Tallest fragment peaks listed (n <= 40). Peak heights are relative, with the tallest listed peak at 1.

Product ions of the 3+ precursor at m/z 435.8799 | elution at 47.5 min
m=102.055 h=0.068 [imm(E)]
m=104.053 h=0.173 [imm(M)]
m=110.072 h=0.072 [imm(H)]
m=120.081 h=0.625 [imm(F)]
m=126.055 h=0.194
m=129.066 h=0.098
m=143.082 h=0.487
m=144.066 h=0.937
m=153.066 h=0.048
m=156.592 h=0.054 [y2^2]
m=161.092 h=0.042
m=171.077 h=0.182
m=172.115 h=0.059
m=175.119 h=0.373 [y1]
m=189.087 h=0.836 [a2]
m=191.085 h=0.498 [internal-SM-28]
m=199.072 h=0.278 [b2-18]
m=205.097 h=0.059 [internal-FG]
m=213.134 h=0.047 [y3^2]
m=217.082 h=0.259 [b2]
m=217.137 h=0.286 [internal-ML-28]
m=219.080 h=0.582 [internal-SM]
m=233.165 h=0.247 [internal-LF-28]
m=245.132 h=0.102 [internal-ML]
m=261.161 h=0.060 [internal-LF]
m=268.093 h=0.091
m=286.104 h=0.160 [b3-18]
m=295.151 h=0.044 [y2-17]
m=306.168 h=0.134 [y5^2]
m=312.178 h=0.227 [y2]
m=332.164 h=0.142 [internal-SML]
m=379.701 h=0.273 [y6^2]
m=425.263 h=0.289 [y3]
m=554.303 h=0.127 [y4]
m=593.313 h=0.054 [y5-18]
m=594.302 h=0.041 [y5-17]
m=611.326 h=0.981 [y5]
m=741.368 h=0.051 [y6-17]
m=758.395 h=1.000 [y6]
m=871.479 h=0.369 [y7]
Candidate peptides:
1) DTSMLFGELHR (confident)
Modifications: none | Chemical formula: C56H88N16O18S | Intensity explained: 80% | Protein: Tellurium resistance protein (terE, Q0RNC4) | Precursor neutral mass: 1304.618 Da | Stretches of unproven order: D1-T2, S3-M4

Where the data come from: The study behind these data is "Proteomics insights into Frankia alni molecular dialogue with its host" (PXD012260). The sample material stems from Frankia alni ACN14a. Proteolysis was carried out with trypsin. The data come from Q Exactive.